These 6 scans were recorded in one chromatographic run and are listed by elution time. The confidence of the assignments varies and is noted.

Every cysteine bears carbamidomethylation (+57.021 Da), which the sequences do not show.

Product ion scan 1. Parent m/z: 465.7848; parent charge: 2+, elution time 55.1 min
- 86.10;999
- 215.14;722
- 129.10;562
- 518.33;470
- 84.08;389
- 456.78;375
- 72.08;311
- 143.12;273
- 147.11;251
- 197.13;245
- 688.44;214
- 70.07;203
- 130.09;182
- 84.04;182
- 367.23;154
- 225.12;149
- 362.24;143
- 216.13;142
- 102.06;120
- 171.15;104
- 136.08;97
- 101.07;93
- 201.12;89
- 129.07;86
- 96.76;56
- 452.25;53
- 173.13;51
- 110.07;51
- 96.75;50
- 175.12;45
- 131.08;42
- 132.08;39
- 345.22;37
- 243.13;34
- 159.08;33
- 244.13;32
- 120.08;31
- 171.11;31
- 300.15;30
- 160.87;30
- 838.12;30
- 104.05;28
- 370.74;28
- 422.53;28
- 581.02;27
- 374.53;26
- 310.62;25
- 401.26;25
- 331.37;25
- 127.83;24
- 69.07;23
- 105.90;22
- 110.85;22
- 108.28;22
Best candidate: EIGIGVSKK
Confidence: probable
Interpreted peaks:
- 86.10;999 [L/I immonium]
- 215.14;722 [a2+]
- 129.10;562 [y1-H2O+]
- 518.33;470 [y5+]
- 84.08;389 [K-NH3 immonium]
- 456.78;375 [precursor-H2O++]
- 72.08;311 [V immonium]
- 143.12;273 [int. IG-CO]
- 147.11;251 [y1+]
- 197.13;245 [unknown]
- 688.44;214 [y7+]
- 70.07;203 [unknown]
- 130.09;182 [y1-NH3+]
- 84.04;182 [E-H2O immonium]
- 367.23;154 [unknown]
- 225.12;149 [b2-H2O+]
- 362.24;143 [y3+]
- 216.13;142 [int. SK]
- 102.06;120 [a1+]
- 171.15;104 [unknown]
- 136.08;97 [unknown]
- 101.07;93 [unknown]
- 201.12;89 [unknown]
- 129.07;86 [unknown]
- 96.76;56 [unknown]
- 452.25;53 [b5-H2O+]
- 173.13;51 [unknown]
- 110.07;51 [unknown]
- 96.75;50 [unknown]
- 175.12;45 [unknown]
- 131.08;42 [unknown]
- 132.08;39 [unknown]
- 345.22;37 [unknown]
- 243.13;34 [b2+]
- 159.08;33 [unknown]
- 244.13;32 [int. GVS]
- 120.08;31 [unknown]
- 171.11;31 [int. IG]
- 300.15;30 [b3+]
- 160.87;30 [unknown]
- 838.12;30 [unknown]
- 104.05;28 [unknown]
- 370.74;28 [unknown]
- 422.53;28 [unknown]
- 581.02;27 [unknown]
- 374.53;26 [unknown]
- 310.62;25 [unknown]
- 401.26;25 [y8++]
- 331.37;25 [unknown]
- 127.83;24 [unknown]
- 69.07;23 [unknown]
- 105.90;22 [unknown]
- 110.85;22 [unknown]
- 108.28;22 [unknown]

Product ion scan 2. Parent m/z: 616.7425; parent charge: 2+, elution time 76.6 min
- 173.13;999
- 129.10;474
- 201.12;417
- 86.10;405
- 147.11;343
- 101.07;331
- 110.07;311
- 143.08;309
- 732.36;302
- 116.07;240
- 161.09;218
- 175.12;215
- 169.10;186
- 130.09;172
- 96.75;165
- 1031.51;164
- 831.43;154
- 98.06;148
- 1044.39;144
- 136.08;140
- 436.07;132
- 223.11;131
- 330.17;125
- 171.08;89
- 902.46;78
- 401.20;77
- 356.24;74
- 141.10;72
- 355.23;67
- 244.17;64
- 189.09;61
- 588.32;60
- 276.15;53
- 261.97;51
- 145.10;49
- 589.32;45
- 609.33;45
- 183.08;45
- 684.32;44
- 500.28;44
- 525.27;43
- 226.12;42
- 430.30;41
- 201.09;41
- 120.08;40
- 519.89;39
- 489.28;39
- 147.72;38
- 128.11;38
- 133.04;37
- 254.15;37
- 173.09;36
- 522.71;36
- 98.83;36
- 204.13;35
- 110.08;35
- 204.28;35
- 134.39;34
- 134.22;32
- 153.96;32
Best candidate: not identified
Seems to contain ions of: TVEAVNESNLR (2+, m/z 616.32): y1+ 175.12, b2+ 201.12, b3+ 330.17, b4+ 401.20, y4+ 489.28, y6+ 732.36, y7+ 831.43, y9+ 1031.51

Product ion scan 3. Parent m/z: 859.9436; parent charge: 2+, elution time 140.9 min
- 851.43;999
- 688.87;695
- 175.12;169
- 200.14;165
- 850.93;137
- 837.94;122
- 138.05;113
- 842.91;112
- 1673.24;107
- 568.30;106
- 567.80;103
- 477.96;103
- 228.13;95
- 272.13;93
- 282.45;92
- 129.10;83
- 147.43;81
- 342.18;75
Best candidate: unidentified

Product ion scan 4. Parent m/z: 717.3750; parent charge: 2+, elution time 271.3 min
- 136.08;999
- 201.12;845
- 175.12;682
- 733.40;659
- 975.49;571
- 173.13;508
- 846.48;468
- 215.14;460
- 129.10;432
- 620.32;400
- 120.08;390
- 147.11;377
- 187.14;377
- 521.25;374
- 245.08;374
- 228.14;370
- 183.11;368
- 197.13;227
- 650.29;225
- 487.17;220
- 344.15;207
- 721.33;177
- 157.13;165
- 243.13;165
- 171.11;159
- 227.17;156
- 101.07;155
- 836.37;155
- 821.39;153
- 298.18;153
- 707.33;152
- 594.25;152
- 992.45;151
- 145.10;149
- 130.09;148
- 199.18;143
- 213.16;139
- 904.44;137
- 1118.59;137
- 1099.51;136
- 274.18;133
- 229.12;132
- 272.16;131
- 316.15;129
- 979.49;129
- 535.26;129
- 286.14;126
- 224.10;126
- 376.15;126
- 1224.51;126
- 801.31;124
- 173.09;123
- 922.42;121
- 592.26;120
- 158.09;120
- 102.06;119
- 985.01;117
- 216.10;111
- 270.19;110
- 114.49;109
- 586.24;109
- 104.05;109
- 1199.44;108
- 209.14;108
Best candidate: SDIGDVILVGGMTR isolated at M+1
Confidence: probable
Interpreted peaks:
- 136.08;999 [unknown]
- 201.12;845 [unknown]
- 175.12;682 [y1+]
- 733.40;659 [y7+]
- 975.49;571 [unknown]
- 173.13;508 [unknown]
- 846.48;468 [y8+]
- 215.14;460 [unknown]
- 129.10;432 [unknown]
- 620.32;400 [y6+]
- 120.08;390 [unknown]
- 147.11;377 [unknown]
- 187.14;377 [unknown]
- 521.25;374 [y5+]
- 245.08;374 [unknown]
- 228.14;370 [unknown]
- 183.11;368 [unknown]
- 197.13;227 [unknown]
- 650.29;225 [unknown]
- 487.17;220 [unknown]
- 344.15;207 [unknown]
- 721.33;177 [unknown]
- 157.13;165 [unknown]
- 243.13;165 [unknown]
- 171.11;159 [unknown]
- 227.17;156 [unknown]
- 101.07;155 [unknown]
- 836.37;155 [unknown]
- 821.39;153 [unknown]
- 298.18;153 [unknown]
- 707.33;152 [unknown]
- 594.25;152 [unknown]
- 992.45;151 [unknown]
- 145.10;149 [unknown]
- 130.09;148 [unknown]
- 199.18;143 [unknown]
- 213.16;139 [unknown]
- 904.44;137 [unknown]
- 1118.59;137 [unknown]
- 1099.51;136 [unknown]
- 274.18;133 [unknown]
- 229.12;132 [unknown]
- 272.16;131 [unknown]
- 316.15;129 [b3+]
- 979.49;129 [unknown]
- 535.26;129 [unknown]
- 286.14;126 [unknown]
- 224.10;126 [unknown]
- 376.15;126 [unknown]
- 1224.51;126 [unknown]
- 801.31;124 [unknown]
- 173.09;123 [unknown]
- 922.42;121 [unknown]
- 592.26;120 [unknown]
- 158.09;120 [y1-NH3+]
- 102.06;119 [unknown]
- 985.01;117 [unknown]
- 216.10;111 [unknown]
- 270.19;110 [unknown]
- 114.49;109 [unknown]
- 586.24;109 [unknown]
- 104.05;109 [M immonium]
- 1199.44;108 [unknown]
- 209.14;108 [unknown]

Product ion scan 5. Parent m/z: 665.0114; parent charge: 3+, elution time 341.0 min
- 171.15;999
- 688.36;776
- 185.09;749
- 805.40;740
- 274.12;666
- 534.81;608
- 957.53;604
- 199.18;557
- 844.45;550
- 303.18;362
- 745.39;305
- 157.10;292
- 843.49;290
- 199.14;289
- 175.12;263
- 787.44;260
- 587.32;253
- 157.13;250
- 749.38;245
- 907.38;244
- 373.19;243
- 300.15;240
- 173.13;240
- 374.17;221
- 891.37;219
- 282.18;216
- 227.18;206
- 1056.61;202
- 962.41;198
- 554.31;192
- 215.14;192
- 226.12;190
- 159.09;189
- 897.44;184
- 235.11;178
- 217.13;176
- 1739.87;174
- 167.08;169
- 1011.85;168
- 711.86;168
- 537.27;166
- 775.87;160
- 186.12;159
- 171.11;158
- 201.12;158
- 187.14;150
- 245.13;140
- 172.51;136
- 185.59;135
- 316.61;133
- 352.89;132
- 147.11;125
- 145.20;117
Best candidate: unidentified

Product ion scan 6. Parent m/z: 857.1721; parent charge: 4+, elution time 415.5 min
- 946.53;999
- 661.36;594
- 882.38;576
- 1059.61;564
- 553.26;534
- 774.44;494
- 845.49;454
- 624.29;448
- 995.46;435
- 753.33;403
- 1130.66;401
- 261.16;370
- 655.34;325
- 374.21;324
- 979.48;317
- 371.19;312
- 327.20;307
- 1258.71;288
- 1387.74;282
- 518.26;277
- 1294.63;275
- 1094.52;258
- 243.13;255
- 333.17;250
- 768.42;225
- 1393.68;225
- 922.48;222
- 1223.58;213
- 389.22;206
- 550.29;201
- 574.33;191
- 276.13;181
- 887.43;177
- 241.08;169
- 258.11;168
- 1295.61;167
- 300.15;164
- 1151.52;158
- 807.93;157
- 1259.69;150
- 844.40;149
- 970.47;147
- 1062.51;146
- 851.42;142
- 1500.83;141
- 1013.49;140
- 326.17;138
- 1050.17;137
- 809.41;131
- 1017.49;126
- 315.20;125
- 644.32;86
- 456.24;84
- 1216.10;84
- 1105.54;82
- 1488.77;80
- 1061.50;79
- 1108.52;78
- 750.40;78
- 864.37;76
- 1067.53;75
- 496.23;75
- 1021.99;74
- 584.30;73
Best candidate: not identified

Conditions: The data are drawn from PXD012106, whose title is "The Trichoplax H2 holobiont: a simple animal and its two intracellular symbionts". The specimen is from Trichoplax sp. H2. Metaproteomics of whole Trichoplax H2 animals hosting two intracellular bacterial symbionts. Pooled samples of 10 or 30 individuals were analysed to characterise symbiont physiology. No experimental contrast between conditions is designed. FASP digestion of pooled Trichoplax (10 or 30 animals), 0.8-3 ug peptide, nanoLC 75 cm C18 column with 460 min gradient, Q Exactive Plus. The digestion used trypsin. Fragmentation by HCD.